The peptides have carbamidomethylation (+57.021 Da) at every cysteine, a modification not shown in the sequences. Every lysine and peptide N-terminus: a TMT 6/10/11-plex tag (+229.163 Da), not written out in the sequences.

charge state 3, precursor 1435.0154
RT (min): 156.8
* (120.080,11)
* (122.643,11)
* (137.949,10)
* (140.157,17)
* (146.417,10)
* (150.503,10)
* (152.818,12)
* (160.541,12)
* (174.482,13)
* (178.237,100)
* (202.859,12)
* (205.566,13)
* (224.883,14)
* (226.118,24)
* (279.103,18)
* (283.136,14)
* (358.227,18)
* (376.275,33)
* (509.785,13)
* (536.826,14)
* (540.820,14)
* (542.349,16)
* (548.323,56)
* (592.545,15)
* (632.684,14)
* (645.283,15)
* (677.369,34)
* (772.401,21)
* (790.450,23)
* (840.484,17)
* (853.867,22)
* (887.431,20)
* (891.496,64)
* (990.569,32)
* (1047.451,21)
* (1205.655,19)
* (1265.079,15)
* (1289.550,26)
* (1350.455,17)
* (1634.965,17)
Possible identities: {"QAIDDDCNQTGQMTAGFLDWPQGTFASQVTLEGDK": "90%"}
PTMs: only the fixed ones; Bond coverage: 13 of 34; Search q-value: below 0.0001; Species: Felis catus
Interpreted peaks: 376.275 -> y1 | 548.323 -> y3 | 677.369 -> y4 | 790.450 -> y5 | 891.496 -> y6 | 990.569 -> y7 | 1205.655 -> y9 | 358.227 -> b1 | 542.349 -> b3 | 772.401 -> b5 | 887.431 -> b6 | 1047.451 -> b7 | 1289.550 -> b9 | 226.118 -> internal-PQ | 120.080 -> immonium F

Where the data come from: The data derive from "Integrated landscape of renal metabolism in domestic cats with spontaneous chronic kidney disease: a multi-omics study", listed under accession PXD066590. The origin of the sample is Felis catus. Cleaved with trypsin. Spectra were acquired on Orbitrap Fusion Lumos.